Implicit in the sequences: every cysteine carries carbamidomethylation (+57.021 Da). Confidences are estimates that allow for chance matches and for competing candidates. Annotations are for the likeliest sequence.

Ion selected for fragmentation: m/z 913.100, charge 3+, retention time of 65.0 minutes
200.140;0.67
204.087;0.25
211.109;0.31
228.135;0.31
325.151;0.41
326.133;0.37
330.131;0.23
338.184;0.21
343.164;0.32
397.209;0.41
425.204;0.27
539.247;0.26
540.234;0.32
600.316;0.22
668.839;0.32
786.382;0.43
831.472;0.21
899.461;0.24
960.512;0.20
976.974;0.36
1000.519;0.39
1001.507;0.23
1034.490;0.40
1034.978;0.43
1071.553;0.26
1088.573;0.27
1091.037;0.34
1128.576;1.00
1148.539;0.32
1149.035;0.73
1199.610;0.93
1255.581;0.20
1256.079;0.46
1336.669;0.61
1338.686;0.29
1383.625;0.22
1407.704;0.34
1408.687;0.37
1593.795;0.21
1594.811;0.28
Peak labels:
mz,ion
338.184,y2 +YR
600.316,y4 +VY
786.382,y6 +GE
899.461,y7 +I
1000.519,y8 +T
1071.553,y9 +A
1128.576,y10 +G
1199.610,y11 +A
1336.669,y12 +H
668.839,y12++
1407.704,y13 +A
1593.795,y14 +W
976.974,y18++
1034.490,y19++ +D
1091.037,y20++ +L
1148.539,y21++ +D
1255.581,y23++ +DV
228.135,b2 +QV
343.164,b3 +D
211.109,b2-NH3
325.151,b3-H2O
326.133,b3-NH3
425.204,b4-NH3
539.247,b5-H2O
540.234,b5-NH3
1383.625,b13-H2O
200.140,a2
330.131,internal DVD
1149.035,y21++ isotope
1256.079,y23++ isotope
1594.811,y14 isotope
Candidate: QVDVDLDSNSAWAHAGATIGEVYYR (secure)
Modifications: none; Molecular formula: C120H177N33O41; Monoisotopic mass: 2736.2780 Da; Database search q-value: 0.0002; Neutral mass: 2736.278 Da; Order taken from the database: Q1-V2, S8-A11, G20-E21, V22-Y23, Y24-R25

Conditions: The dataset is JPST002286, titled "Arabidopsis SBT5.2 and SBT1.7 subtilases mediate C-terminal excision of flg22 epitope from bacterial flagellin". The study sought Arabidopsis apoplastic proteases that cleave bacterial flagellin at the C-terminus of the flg22 epitope. Proteins secreted into submerged culture medium were separated by native two-dimensional electrophoresis, active gel pieces were found with a fluorescence-quenching substrate and identified by in-gel digestion proteomics. Flagellin digests made with medium from wild-type and subtilase mutant plants were compared, and the leaf apoplast proteome was compared with the submerged culture medium proteome. Sample details: organism: Arabidopsis thaliana; strain: Columbia; material: submerged culture medium; genotype: wild type; medium: B5 liquid medium with 1% sucrose; extract: Lys-C/trypsin digest. Protease: trypsin. Fragment spectra were generated by HCD and measured on Q Exactive.